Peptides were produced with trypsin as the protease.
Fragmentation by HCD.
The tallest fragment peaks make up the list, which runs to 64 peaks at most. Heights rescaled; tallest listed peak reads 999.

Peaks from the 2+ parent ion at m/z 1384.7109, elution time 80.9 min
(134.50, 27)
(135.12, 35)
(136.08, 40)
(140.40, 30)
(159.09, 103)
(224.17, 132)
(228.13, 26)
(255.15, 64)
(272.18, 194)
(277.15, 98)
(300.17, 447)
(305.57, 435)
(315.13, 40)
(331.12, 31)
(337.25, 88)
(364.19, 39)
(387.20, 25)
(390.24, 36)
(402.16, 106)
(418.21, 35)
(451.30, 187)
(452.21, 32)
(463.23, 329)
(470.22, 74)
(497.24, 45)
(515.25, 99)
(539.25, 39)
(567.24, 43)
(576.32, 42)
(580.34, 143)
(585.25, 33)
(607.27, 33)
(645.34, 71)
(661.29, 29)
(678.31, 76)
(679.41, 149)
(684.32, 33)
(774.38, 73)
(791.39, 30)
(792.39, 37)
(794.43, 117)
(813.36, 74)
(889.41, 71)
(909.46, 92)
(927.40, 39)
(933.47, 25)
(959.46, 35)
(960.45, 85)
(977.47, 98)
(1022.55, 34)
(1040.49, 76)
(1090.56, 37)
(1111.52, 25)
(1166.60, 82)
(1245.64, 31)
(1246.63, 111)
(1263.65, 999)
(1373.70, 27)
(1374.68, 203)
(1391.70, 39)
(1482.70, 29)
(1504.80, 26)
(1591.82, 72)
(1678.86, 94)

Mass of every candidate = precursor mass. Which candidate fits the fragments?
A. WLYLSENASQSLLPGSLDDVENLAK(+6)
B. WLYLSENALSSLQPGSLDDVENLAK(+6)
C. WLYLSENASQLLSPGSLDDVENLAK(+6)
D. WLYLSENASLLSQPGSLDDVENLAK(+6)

Best fit: B

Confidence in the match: high, 99%
Explained peaks:
* 135.12 = y1-H2O
* 136.08 = imm Y
* 159.09 = imm W
* 224.17 = y2
* 228.13 = int. NL
* 272.18 = a2
* 277.15 = int. LY
* 300.17 = b2
* 315.13 = int. ENA
* 331.12 = int. SEN
* 337.25 = y3
* 364.19 = int. YLS
* 390.24 = int. LYL
* 402.16 = int. SENA
* 451.30 = y4
* 463.23 = b3
* 470.22 = int. PGSLD
* 576.32 = b4
* 580.34 = y5
* 585.25 = int. PGSLDD
* 645.34 = b5-H2O
* 679.41 = y6
* 774.38 = b6-H2O
* 792.39 = b6
* 794.43 = y7
* 889.41 = b7-NH3
* 909.46 = y8
* 959.46 = b8-H2O
* 960.45 = b8-NH3
* 977.47 = b8
* 1022.55 = y9
* 1090.56 = b9
* 1166.60 = y11
* 1245.64 = y12-H2O
* 1263.65 = y12
* 1373.70 = y13-H2O
* 1374.68 = y13-NH3
* 1391.70 = y13
* 1504.80 = y14
* 1591.82 = y15
* 1678.86 = y16